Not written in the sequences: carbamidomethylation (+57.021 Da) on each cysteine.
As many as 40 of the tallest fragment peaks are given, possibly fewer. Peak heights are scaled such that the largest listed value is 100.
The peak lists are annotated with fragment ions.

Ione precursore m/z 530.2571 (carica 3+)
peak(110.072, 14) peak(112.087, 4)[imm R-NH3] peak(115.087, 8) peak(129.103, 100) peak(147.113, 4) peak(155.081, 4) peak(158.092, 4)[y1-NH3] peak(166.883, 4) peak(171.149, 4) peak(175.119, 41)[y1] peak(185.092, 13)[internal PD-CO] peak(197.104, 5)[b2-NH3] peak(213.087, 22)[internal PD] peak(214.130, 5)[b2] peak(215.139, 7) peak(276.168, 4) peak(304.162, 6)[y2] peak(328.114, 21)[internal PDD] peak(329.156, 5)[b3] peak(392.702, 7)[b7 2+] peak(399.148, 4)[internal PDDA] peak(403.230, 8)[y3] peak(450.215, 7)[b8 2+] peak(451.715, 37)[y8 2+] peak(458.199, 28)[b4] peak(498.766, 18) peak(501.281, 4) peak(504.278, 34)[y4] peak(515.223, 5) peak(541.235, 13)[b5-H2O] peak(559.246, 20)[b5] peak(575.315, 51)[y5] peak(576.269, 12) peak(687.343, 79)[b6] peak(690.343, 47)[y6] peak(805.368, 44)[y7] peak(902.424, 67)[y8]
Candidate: GRDETKPDDATVER (near certain)
Calculated monoisotopic mass: 1587.7489 Da | Error: +0.4 ppm | Matched intensity: 75% | Backbone bonds with an ion: 12 of 13 | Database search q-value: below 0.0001 | Protein match: Uncharacterized protein (MXAN_2205, Q1DA96) | Residues: 14-27 | Protein's organism: Myxococcus xanthus | Neutral mass: 1587.749 Da | Residues the ladder does not order: G1-R2

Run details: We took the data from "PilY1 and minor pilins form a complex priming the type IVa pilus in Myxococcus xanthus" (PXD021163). The biological material was derived from Myxococcus xanthus DK 1622. Digest: trypsin. MS used: Q Exactive.